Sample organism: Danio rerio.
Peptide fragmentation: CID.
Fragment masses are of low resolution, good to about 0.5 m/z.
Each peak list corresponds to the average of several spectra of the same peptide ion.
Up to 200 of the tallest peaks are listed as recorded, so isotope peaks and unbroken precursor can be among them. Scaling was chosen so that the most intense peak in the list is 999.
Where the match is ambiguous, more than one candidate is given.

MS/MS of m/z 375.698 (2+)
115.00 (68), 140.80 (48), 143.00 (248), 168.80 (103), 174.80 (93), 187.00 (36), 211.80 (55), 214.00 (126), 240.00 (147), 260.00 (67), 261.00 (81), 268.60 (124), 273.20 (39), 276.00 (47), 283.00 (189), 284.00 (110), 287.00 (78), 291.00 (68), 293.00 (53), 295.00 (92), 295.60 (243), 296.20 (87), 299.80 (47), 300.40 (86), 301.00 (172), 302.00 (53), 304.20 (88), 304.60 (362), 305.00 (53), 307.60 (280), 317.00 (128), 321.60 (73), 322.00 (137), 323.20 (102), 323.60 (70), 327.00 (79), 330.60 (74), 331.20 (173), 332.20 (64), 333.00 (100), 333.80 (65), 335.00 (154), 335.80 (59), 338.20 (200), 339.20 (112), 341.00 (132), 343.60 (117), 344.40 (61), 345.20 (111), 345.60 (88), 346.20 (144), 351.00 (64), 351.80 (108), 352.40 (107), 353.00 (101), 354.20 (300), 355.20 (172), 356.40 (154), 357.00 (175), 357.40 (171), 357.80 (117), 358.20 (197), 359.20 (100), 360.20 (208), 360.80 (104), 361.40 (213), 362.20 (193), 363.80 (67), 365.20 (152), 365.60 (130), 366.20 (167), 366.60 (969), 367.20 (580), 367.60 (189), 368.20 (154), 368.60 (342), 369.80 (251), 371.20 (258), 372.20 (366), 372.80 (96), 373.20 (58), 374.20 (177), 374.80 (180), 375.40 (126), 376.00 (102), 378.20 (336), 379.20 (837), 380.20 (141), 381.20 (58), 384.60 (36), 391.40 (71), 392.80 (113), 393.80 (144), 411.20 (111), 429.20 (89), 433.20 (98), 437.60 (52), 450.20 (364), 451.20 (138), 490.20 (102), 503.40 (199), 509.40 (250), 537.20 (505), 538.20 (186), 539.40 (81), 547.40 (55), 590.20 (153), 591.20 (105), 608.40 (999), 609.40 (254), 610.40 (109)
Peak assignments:
379.20 → y3+
450.20 → y4+
537.20 → y5+
608.40 → y6+
304.60 → y6++
143.00 → b2+
214.00 → b3+
372.20 → b5+
429.20 → b6+
304.20 → y2-H2O+
354.20 → b5-H2O+
411.20 → b6-H2O+
115.00 → a2+
366.60 → parent-H2O++
380.20 → y3+ 13C
451.20 → y4+ 13C
538.20 → y5+ 13C
609.40 → y6+ 13C
Assignment: AAASAGFR
How sure: 99%
PTMs: none
Elemental formula: C32H51N11O10
Matched intensity: 34%
Bond coverage: 5 of 7
Organism: Danio rerio
Order not fixed by the main ion series: F7-R8